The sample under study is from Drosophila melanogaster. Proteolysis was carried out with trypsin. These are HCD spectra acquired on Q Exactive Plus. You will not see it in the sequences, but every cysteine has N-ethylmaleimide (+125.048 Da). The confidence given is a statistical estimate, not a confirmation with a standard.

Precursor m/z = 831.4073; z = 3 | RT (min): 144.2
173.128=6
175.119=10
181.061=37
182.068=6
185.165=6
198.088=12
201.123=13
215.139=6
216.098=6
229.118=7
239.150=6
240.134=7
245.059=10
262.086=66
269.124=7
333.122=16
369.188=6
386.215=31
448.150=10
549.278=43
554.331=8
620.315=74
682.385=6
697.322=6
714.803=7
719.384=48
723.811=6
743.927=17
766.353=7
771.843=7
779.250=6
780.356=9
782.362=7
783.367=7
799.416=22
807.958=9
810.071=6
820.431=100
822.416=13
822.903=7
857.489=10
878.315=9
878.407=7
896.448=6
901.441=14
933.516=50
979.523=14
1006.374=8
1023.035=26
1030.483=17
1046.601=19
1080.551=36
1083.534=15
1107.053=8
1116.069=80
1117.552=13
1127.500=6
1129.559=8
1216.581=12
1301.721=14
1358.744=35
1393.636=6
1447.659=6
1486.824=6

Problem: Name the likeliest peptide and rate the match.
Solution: NM(ox)ADSDEVQKGPSALLTVAYPNR
Probability: 99%
Not ruled out: none found

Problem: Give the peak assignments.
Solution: 173.128 = int(TV-CO), 175.119 = y1, 198.088 = b2-CH4SO, 201.123 = int(TV), 215.139 = int(LT), 229.118 = int(EV), 245.059 = b2-NH3, 262.086 = b2, 269.124 = b3-CH4SO, 333.122 = b3, 369.188 = y3-NH3, 386.215 = y3, 448.150 = b4, 549.278 = y4, 620.315 = y5, 714.803 = b14-H2O++, 719.384 = y6, 723.811 = b14++, 743.927 = y14++, 771.843 = b15-NH3++, 779.250 = b7, 780.356 = b15++, 807.958 = y15++, 810.071 = precursor-CH4SO+++, 820.431 = y7, 857.489 = y16++, 878.315 = b8, 878.407 = b17-H2O++, 933.516 = y8, 979.523 = y18++, 1006.374 = b9, 1023.035 = y19++, 1046.601 = y9, 1080.551 = y20++, 1116.069 = y21++, 1127.500 = b11-CH4SO, 1301.721 = y12, 1358.744 = y13

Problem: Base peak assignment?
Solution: That's y7 at m/z 820.431, in other words the last 7 residues (TVAYPNR), charge 1+.

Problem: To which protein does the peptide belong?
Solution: Nuclear pore membrane glycoprotein 210 (Gp210, A1Z6H7), residues 303 to 325.